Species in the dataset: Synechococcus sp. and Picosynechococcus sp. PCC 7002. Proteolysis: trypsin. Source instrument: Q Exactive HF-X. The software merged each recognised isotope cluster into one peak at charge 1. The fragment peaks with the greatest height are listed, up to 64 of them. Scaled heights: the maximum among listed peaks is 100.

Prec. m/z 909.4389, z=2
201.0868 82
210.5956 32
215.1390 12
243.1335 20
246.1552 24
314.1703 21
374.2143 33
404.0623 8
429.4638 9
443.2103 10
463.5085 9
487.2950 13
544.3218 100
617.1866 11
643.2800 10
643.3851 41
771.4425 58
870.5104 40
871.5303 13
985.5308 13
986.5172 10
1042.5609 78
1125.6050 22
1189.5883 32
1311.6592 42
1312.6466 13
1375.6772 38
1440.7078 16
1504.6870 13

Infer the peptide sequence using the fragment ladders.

The neutral mass of the precursor (m/z 909.4389, 2+) is 1816.863 Da.

y series, reading in from the C-terminus, initial value water plus a proton (19.018):
y2 246.1552: +227.1374 = possibly A + R, or L/I + N, or Q + V (order not shown)
y3 374.2143: +128.0591 = Q
y4 487.2950: +113.0807 = L/I
y5 544.3218: +57.0268 = G
y6 643.3851: +99.0633 = V
y7 771.4425: +128.0574 = Q
y8 870.5104: +99.0679 = V
y9 985.5308: +115.0204 = D
y10 1042.5609: +57.0301 = G
y11 1189.5883: +147.0274 = M(+15.99)
y? 1504.6870: +315.0987 = a gap, left open
The gap from the last y ion to the whole peptide (MH+) is 313.18, which corresponds to a gap, left open

b fragments, read from the N-terminus, starting with one proton (1.007):
b2 201.0868: +200.0795 = possibly A + E (order not shown)
b3 314.1703: +113.0835 = L/I
b4 443.2103: +129.0400 = E

Given the precursor mass, the b ion at 443.2103 and the y ion at 1189.5883 break bonds that are 186.08 apart: possibly W, or A + D, or E + G (order not shown)

That gives [200.0795 Da]LE[186.08 Da]M(+15.99)GDVQVGLQ[227.1374 Da]; these steps do not settle the rest. Leu and Ile weigh the same, so both are written L.

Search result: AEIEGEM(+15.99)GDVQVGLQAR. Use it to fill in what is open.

200.0795 Da is AE, whose residues add up to 200.080.
186.08 Da is GE, whose residues add up to 186.064.
227.1374 Da is AR, whose residues add up to 227.138.
The whole peptide comes to 1816.863 Da, against 1816.863 measured.

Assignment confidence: firm
Fragment matches:
246.16	y2
374.21	y3
487.30	y4
544.32	y5
643.39	y6
771.44	y7
870.51	y8
985.53	y9
1042.56	y10
1189.59	y11
1375.68	y13
1504.69	y14
201.09	b2
314.17	b3
443.21	b4
1311.66	y13-CH4SO
1440.71	y14-CH4SO
215.14	int(EI-CO)
243.13	int(EI)